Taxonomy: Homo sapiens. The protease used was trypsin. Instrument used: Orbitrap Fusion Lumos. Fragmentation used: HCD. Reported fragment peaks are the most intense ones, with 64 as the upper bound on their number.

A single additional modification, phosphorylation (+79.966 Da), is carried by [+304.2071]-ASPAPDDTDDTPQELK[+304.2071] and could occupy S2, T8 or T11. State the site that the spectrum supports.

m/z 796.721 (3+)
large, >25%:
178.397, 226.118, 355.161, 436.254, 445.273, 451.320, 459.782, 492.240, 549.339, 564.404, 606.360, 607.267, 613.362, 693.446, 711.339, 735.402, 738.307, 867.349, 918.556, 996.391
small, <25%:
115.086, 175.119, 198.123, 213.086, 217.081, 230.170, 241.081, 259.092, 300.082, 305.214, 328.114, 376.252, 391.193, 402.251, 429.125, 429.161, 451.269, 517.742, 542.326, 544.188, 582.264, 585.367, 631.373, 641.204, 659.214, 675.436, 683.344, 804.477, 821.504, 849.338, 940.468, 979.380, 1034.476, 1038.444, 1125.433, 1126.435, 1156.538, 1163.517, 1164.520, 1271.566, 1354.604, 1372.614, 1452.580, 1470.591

The modification lies on S2, hence [+304.2071]-AS[+79.9663]PAPDDTDDTPQELK[+304.2071]. S2, not T8, is consistent with b4 at 711.339 and b7 at 1038.444. Supporting ion data: b4 at 711.339 and b7 at 1038.444. Fit: S2, not T11.

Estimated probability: 0.99
Assignments: y1 +K[+304.2071] (451.320), y2 +L (564.404), y3 +E (693.446), y4 +Q (821.504), y5 +P (918.556), y5++ (459.782), b1 +[+304.2071]-A (376.252), b4 +S[+79.9663]PA (711.339), b7 +PDD (1038.444), b11 (1470.591), y3-H2O (675.436), y4-NH3 (804.477), y4-H2O++ (402.251), y5-NH3++ (451.269), b2-H3PO4 (445.273), b3-H3PO4 (542.326), b4-H3PO4 (613.362), b7-H3PO4 (940.468), b9-H3PO4 (1156.538), b10-H3PO4 (1271.566), b11-H3PO4 (1372.614), b11-H2O (1452.580), a4 (683.344), internal PQ-CO (198.123), internal PD (213.086), internal DT (217.081), internal PQ (226.118), internal PDD (328.114), internal PQE (355.161), internal PDDT (429.161), internal PDDTD (544.188), internal PDDTDD (659.214), whole tag (305.214)